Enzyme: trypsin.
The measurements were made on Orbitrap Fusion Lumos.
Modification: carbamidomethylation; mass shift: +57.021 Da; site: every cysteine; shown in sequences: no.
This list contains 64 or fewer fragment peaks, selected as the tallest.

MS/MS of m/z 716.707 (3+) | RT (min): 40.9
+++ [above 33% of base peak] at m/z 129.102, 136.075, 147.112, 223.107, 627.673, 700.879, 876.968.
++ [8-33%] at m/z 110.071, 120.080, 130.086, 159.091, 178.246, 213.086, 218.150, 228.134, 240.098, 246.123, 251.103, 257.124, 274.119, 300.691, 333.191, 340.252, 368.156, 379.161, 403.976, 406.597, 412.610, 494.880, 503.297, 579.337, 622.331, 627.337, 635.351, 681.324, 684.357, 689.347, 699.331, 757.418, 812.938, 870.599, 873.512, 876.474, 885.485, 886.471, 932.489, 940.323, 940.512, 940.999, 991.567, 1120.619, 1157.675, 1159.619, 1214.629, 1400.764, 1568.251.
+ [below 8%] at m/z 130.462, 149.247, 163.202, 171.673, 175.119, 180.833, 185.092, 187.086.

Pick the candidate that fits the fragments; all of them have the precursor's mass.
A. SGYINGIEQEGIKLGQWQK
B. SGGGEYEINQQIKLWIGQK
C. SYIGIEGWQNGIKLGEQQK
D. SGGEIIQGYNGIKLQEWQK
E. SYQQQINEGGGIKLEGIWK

E, that is, SYQQQINEGGGIKLEGIWK.

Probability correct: 0.99
Ion assignments: a2 (223.107); y16-NH3++ (876.968); y13++ (700.879); y1 (147.112); y1-H2O (129.102); imm Y (136.075); y14++ (757.418); y15-NH3++ (812.938); y2 (333.191); b2 (251.103); y17-NH3++ (940.999); y11++ (579.337); y11 (1157.675); y1-NH3 (130.086); imm W (159.091); y4 (503.297); y13 (1400.764); y16++ (885.485); y17-H2O++ (940.512); y16-H2O++ (876.474); IN internal (228.134); y12-NH3++ (635.351); y7 (873.512); QQ internal (257.124); b3 (379.161)